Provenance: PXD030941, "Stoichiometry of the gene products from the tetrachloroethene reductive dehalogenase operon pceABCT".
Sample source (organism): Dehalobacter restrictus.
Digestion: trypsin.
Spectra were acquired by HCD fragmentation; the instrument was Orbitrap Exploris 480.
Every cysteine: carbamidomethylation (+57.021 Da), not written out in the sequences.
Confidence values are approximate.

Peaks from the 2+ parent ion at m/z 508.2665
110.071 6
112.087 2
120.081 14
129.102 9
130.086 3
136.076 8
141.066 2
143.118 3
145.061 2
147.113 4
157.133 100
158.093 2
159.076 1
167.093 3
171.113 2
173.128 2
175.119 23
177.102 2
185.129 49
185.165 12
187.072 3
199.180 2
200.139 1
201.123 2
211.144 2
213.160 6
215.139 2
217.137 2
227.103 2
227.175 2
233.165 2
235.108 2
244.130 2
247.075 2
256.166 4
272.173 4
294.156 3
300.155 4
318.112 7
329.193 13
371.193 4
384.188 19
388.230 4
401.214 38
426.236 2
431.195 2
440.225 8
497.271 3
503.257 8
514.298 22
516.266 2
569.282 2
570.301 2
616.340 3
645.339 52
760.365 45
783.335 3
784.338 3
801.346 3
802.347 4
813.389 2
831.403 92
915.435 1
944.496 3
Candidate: ALADMLPER
ID confidence: high, 99%
Modified residues: none | Elemental formula: C43H74N12O14S | Explained intensity: 75% | Backbone bonds with an ion: 7 of 8 | Source protein: Mg-protoporphyrin IX chelatase (GQ588_01765, A0A857DGW5) | Position in protein: 51-59 | Organism: Dehalobacter restrictus | Stretches of unproven order: P7-E8
Peaks accounted for: 112.087 = R-17 immonium, 157.133 = a2, 158.093 = y1-17, 159.076 = int. AD-28, 175.119 = y1, 185.129 = b2, 187.072 = int. AD, 211.144 = int. LP, 227.103 = int. PE, 247.075 = int. DM, 256.166 = b3, 300.155 = int. LAD, 318.112 = int. ADM, 371.193 = b4, 384.188 = y3-17, 401.214 = y3, 431.195 = int. LADM, 497.271 = y4-17, 514.298 = y4, 645.339 = y5, 760.365 = y6, 813.389 = y7-18, 831.403 = y7, 944.496 = y8